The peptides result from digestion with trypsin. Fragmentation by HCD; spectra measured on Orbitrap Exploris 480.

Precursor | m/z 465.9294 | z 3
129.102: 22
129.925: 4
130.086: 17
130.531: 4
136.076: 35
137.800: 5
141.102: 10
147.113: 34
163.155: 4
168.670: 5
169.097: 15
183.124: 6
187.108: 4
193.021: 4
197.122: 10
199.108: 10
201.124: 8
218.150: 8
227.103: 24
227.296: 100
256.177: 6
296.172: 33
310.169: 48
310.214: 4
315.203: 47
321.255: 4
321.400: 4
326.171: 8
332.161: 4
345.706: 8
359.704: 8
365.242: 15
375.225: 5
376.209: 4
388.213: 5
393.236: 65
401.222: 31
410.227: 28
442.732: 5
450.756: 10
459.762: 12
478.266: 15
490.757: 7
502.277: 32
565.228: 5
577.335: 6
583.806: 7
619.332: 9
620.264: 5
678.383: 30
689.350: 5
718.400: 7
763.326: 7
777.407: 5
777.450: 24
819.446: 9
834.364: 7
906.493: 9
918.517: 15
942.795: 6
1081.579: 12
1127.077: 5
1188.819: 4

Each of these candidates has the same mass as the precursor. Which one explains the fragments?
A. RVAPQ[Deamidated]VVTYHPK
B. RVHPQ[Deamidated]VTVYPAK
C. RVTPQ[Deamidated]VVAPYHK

B = RVHPQ[Deamidated]VTVYPAK. The counts of b and y ions that match are 2 for A, 21 for B and 2 for C.

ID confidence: 0.99
Fragment assignments:
| m/z | ion |
|---|---|
| 147.11 | y1 |
| 218.15 | y2 |
| 315.20 | y3 |
| 478.27 | y4 |
| 577.34 | y5 |
| 678.38 | y6 |
| 777.45 | y7 |
| 906.49 | y8 |
| 502.28 | y9^2+ |
| 256.18 | b2 |
| 393.24 | b3 |
| 197.12 | b3^2+ |
| 619.33 | b5 |
| 310.17 | b5^2+ |
| 718.40 | b6 |
| 359.70 | b6^2+ |
| 819.45 | b7 |
| 410.23 | b7^2+ |
| 918.52 | b8 |
| 459.76 | b8^2+ |
| 1081.58 | b9 |
| 129.10 | y1-H2O |
| 130.09 | y1-NH3 |
| 201.12 | y2-NH3 |
| 375.23 | b3-H2O |
| 376.21 | b3-NH3 |
| 401.22 | b7-H2O^2+ |
| 450.76 | b8-H2O^2+ |
| 365.24 | a3 |
| 141.10 | int PA-CO |
| 169.10 | int PA |
| 199.11 | int PQ[Deamidated]-CO |
| 227.10 | int PQ[Deamidated] |
| 326.17 | int PQ[Deamidated]V |
| 332.16 | int YPA |
| 689.35 | int PQ[Deamidated]VTVY |
| 136.08 | immonium Y |